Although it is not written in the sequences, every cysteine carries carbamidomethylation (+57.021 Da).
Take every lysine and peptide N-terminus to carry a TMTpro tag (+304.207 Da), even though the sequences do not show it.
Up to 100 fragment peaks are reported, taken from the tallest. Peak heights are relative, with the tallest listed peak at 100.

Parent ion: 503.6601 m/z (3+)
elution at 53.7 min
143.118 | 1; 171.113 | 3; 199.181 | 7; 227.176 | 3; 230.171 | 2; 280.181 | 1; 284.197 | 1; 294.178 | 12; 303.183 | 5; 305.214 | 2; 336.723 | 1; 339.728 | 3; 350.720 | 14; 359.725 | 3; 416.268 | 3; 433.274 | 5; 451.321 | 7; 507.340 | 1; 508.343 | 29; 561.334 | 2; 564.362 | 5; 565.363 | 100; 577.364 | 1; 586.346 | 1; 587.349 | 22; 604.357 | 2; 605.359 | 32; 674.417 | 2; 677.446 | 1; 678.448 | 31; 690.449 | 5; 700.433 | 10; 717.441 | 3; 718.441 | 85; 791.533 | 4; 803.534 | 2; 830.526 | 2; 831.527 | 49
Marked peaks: y1 +K (451.321), y2 +G (508.343), y3 +G (565.363), y4 +I (678.448), y4(2+) (339.728), y5 +I (791.533), b1 +Q (433.274), b3 +AT (605.359), b4 +I (718.441), b5 +I (831.527), b3-H2O (587.349), b4-H2O (700.433), a3 (577.364), a4 (690.449), a5 (803.534), int IG-CO (143.118), int IG (171.113), int II-CO (199.181), int II (227.176), int IIG (284.197), intact tag (305.214)
Peptide call: QATIIIGGK
Confidence in the match: 99%
Calculated mass: 1507.9583 Da | Mass error: +0.1 ppm | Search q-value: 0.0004 | Precursor neutral mass: 1507.958 Da | Specificity: one end was not made by the enzyme | Order taken from the database: A2-T3

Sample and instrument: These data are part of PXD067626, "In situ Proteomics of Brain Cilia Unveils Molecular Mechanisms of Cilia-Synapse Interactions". The sample was obtained from Mus musculus. Conditions of this sample: extract: streptavidin-enriched biotinylated proteins; fraction: fraction 9. Digestion protease: trypsin. Fragmentation was done with HCD.